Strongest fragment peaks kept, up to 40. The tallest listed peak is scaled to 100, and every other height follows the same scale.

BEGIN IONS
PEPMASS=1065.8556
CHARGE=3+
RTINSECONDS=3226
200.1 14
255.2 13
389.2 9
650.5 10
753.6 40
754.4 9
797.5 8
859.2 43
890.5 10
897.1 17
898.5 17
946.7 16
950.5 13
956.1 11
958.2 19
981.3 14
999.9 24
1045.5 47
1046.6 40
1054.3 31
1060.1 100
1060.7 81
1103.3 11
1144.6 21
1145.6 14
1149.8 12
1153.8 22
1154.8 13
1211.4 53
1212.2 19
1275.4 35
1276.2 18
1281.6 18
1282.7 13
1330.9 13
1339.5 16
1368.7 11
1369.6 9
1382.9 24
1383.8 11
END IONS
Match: AGAMTSQKDTLTVVTADHSHVFTFGGYTPR [99%]
Error: -0.2 ppm
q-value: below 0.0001
Assigned peaks:
  200.1 b3
  255.2 y2-NH3
  650.5 y6
  797.5 y7
  890.5 b9
  897.1 y16++
  898.5 y8
  946.7 y17++
  956.1 y26+++
  958.2 b19++
  1045.5 y9
  1060.1 p-H2O+++
  1103.3 y20++
  1144.6 y10
  1145.6 y10 13C
  1149.8 b22++
  1153.8 y21++
  1211.4 y22++
  1275.4 y23++
  1281.6 y11
  1282.7 y11 13C
  1339.5 y24++
  1368.7 y12
  1369.6 y12 13C
  1382.9 y25++

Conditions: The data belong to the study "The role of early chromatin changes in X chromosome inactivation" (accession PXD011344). The sample is from Mus musculus. The sample: strain: TX1072 female embryonic stem cell line or derived clone; material: embryonic stem cell nuclear extract; extract: anti-FLAG immunoprecipitation, on-bead digest. Digestion was done with trypsin. Instrument used: Orbitrap Fusion. Fragmentation used: HCD. Fragments were measured at unit resolution, so match them within 0.5 m/z.